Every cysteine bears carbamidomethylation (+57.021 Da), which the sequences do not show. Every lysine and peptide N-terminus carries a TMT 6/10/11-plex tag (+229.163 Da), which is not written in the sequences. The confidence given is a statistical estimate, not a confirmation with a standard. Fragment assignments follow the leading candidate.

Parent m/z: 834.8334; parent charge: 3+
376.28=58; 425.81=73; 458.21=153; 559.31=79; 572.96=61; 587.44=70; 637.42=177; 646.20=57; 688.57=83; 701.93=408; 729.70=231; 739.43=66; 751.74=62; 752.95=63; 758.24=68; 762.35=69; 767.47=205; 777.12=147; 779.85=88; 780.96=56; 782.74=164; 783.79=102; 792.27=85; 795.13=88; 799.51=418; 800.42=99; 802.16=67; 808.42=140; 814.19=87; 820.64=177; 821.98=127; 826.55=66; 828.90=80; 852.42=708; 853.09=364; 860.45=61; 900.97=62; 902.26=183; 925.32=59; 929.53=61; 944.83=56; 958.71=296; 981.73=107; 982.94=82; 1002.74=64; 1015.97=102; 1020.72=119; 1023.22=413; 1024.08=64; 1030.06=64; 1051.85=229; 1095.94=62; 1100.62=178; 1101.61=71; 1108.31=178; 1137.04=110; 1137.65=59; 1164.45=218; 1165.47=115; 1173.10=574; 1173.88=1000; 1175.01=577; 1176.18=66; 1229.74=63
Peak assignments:
799.51,y7
1100.62,y9 +WD
1229.74,y10 +E
637.42,b5++
701.93,b6++ +E
795.13,b7++ +W
852.42,b8++ +D
902.26,b9++ +V
1023.22,b11++ +IE
1051.85,b12++ +G
1108.31,b13++ +L
777.12,b14+++ +I
559.31,a1
458.21,y4 or y8++
958.71,y14++ or b10++
800.42,y7 iso1
1101.61,y9 iso1
Possible peptides:
#1 KVTKEEWDVIEGLIR [very strong, 99%]
Modifications: only the fixed ones
Molecular formula: C106[13C]12H195N24[15N]3O31
Monoisotopic mass: 2501.4826 Da
Precursor error: -1.7 ppm
Backbone bonds with an ion: 9 of 14
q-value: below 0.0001
Source protein: 2,4-dienoyl-CoA reductase [(3E)-enoyl-CoA-producing], mitochondrial (Decr1, Q64591)
Species: Rattus norvegicus
Neutral mass: 2501.478 Da
Residues the ladder does not order: K1-E5, I10-E11

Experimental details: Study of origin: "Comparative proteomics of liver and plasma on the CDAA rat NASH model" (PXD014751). Sample from Rattus norvegicus. Protease used: trypsin. Instrument = Orbitrap Fusion Lumos; fragmentation = CID. Fragment m/z values are accurate only to about 0.5.